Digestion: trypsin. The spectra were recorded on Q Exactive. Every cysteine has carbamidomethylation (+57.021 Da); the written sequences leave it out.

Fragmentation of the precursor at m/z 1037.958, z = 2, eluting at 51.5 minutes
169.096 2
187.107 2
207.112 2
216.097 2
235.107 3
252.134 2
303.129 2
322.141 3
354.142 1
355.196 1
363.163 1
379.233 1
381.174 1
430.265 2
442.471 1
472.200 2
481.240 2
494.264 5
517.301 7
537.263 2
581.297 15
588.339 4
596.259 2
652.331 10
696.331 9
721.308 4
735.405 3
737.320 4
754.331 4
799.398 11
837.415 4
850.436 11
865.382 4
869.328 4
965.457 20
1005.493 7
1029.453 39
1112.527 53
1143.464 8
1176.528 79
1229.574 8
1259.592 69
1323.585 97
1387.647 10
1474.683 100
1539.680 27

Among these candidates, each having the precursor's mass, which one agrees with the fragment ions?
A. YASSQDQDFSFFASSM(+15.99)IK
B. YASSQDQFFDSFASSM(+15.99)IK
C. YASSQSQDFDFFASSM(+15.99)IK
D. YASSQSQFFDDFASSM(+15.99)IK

D

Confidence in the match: almost certain
What each peak is:
* 494.264 = y4
* 581.297 = y5
* 652.331 = y6
* 799.398 = y7
* 1029.453 = y9
* 1176.528 = y10
* 1323.585 = y11
* 235.107 = b2
* 322.141 = b3
* 430.265 = y4-CH4SO
* 517.301 = y5-CH4SO
* 735.405 = y7-CH4SO
* 965.457 = y9-CH4SO
* 1112.527 = y10-CH4SO
* 1259.592 = y11-CH4SO
* 1387.647 = y12-CH4SO
* 1474.683 = y13-CH4SO
* 1143.464 = b10-H2O
* 207.112 = a2
* 216.097 = internal SQ
* 303.129 = internal SSQ
* 363.163 = internal SQF